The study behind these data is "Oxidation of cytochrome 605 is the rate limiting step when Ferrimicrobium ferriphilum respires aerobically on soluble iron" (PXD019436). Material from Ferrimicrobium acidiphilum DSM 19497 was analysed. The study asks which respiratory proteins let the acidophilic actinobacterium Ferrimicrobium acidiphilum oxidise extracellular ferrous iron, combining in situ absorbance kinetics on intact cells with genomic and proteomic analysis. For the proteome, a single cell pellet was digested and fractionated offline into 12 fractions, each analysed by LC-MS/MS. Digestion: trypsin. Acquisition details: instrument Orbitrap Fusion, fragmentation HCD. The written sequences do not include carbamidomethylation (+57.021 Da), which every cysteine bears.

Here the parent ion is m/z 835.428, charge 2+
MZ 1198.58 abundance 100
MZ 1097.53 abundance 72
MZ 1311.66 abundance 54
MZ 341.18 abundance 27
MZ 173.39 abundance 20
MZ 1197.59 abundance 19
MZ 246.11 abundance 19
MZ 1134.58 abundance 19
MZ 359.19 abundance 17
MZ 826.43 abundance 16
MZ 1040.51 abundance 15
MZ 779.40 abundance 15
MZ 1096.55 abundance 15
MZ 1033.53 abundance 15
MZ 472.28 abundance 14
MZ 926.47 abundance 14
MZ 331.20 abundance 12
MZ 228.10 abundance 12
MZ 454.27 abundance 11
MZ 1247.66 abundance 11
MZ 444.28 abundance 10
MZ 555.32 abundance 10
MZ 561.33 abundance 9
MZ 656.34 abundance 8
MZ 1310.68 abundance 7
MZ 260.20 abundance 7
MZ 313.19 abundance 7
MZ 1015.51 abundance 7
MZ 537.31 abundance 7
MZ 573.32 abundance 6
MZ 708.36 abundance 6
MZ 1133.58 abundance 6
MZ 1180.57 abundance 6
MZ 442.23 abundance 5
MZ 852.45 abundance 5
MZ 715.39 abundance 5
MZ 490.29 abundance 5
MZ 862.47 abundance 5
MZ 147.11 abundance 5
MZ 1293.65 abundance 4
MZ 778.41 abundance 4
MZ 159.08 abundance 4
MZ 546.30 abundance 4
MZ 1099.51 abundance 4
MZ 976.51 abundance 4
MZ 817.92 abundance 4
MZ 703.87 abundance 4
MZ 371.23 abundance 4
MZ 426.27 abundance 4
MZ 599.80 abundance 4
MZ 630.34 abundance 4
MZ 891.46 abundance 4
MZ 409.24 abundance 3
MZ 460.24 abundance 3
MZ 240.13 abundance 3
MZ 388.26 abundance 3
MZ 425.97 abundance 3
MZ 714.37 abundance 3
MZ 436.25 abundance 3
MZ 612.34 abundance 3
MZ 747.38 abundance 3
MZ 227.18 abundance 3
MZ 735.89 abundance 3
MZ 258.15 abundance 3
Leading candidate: TGSILTGNFAM[+15.9949]ATQ[+0.9840]IK (70%) / anything else (30%)
Annotation: 147.11 (y1), 159.08 (b2), 227.18 (internal IL), 228.10 (b3-H2O), 240.13 (internal GSI-H2O), 246.11 (b3), 258.15 (internal GSI), 260.20 (y2), 331.20 (a4), 341.18 (b4-H2O), 359.19 (b4), 371.23 (y3-H2O), 444.28 (a5), 454.27 (b5-H2O), 472.28 (b5), 490.29 (y4), 555.32 (b6-H2O), 561.33 (y5), 573.32 (b6), 599.80 (y11²⁺), 612.34 (b7-H2O), 630.34 (b7), 656.34 (y12²⁺), 703.87 (y13-H2O²⁺), 708.36 (y6), 747.38 (y14-H2O²⁺), 779.40 (y7), 826.43 (precursor-H2O²⁺), 862.47 (y8-CH4SO), 891.46 (b9), 926.47 (y8), 976.51 (y9-CH4SO), 1033.53 (y10-CH4SO), 1040.51 (y9), 1097.53 (y10), 1134.58 (y11-CH4SO), 1180.57 (b12), 1198.58 (y11), 1247.66 (y12-CH4SO), 1293.65 (y12-H2O), 1311.66 (y12)